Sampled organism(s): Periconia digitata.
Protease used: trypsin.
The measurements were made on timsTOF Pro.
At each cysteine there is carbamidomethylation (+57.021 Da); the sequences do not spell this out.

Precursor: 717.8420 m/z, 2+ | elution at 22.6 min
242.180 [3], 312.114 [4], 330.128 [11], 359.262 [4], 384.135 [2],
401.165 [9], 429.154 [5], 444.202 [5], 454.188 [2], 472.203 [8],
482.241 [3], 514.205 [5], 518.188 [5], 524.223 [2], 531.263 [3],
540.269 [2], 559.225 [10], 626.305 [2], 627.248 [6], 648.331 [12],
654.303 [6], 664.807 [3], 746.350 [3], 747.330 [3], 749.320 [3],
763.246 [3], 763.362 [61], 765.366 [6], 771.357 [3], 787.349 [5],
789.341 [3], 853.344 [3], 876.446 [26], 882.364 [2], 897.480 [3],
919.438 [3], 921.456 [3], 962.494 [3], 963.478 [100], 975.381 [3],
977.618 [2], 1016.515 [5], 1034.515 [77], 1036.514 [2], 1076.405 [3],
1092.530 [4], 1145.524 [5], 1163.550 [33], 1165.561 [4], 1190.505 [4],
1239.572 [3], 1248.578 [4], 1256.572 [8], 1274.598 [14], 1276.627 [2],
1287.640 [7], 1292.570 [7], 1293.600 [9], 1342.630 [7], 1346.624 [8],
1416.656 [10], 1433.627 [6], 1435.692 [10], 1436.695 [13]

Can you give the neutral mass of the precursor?
1433.669 Da, where the mass equals 2 times (m/z − 1.00728).

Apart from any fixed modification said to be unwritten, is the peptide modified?
No, there is none to report.

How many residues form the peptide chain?
Residues: 13.

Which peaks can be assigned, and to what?
y3 +LVK 359.26
y5 +CE 648.33
y6 +D 763.36
y7 +I 876.45
y8 +S 963.48
y8^2+ 482.24
y9 +A 1034.52
y10 +E 1163.55
b4 401.17
b5 +A 472.20
b6 +S 559.23
b8 +ID 787.35
b10 +CE 1076.41
y9-H2O 1016.52
y11-H2O 1274.60
y12-NH3 1346.62
b5-H2O 454.19
b7-H2O 654.30
internal AEE 330.13
internal IDCE 518.19

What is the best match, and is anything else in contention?
AAEEASIDCELVK
Certainty: confident

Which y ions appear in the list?
y3, y5, y6, y7, y8, y9 and y10.

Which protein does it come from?
C-1-tetrahydrofolate synthase, cytoplasmic (PDIGIT_LOCUS15398, A0A9W4UXH0), residues 136 to 148.

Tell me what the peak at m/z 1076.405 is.
The peak at m/z 1076.405 belongs to b10, i.e. the first 10 residues (AAEEASIDCE), charge 1+.

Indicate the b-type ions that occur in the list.
b4, b5, b6, b8 and b10.